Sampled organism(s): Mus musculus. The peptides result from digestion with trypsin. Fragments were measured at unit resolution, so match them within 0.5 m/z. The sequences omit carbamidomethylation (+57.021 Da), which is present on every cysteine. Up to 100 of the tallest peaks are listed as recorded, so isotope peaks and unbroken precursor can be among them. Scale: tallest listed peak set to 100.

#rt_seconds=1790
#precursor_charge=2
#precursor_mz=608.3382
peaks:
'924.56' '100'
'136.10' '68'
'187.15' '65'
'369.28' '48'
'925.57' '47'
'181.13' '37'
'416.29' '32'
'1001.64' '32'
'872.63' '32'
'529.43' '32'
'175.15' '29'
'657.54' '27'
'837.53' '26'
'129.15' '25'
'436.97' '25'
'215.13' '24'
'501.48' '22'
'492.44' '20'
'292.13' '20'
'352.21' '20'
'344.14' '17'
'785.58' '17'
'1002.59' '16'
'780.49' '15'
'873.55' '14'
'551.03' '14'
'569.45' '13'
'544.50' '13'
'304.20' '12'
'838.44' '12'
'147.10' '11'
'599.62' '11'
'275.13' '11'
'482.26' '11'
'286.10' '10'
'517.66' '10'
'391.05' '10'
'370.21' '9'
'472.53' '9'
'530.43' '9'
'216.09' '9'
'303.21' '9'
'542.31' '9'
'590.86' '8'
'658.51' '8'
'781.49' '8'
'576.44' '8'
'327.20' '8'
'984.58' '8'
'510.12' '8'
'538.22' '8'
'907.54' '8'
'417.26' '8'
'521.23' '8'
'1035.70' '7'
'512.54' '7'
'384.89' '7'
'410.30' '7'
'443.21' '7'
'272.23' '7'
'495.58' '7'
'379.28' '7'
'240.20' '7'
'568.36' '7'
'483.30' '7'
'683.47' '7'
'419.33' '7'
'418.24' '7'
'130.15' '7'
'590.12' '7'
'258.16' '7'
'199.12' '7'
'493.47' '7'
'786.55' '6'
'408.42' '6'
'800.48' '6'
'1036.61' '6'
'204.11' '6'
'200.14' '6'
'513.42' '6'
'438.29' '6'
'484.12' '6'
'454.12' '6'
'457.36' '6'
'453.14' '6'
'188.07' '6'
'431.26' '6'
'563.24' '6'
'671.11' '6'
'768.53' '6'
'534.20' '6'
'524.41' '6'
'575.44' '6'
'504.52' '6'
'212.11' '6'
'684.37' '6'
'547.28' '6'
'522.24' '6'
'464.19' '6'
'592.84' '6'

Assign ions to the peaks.
175.15 is y1, 303.21 is y2, 416.29 is y3, 529.43 is y4, 657.54 is y5, 785.58 is y6, 872.63 is y7, 436.97 is y7 2+, 1001.64 is y8, 501.48 is y8 2+, 551.03 is y9 2+, 215.13 is b2, 344.14 is b3, 431.26 is b4, 800.48 is b7, 768.53 is y6-NH3, 984.58 is y8-NH3, 542.31 is b5-NH3, 187.15 is a2, 599.62 is p-H2O 2+, 417.26 is y3 isotope, 530.43 is y4 isotope, 658.51 is y5 isotope, 786.55 is y6 isotope, 873.55 is y7 isotope, 1002.59 is y8 isotope

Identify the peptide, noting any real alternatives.
DVESQKILQR [99%]

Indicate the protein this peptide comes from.
Protein LSM12 (Lsm12, Q9D0R8), residues 172 to 181.

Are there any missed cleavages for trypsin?
1 missed, following K6.

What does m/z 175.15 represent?
The annotation at m/z 175.15 is y1, which stands for the last residue (R), charge 1+.

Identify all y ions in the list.
y1, y2, y3, y4, y5, y6, y7, y8 and y9.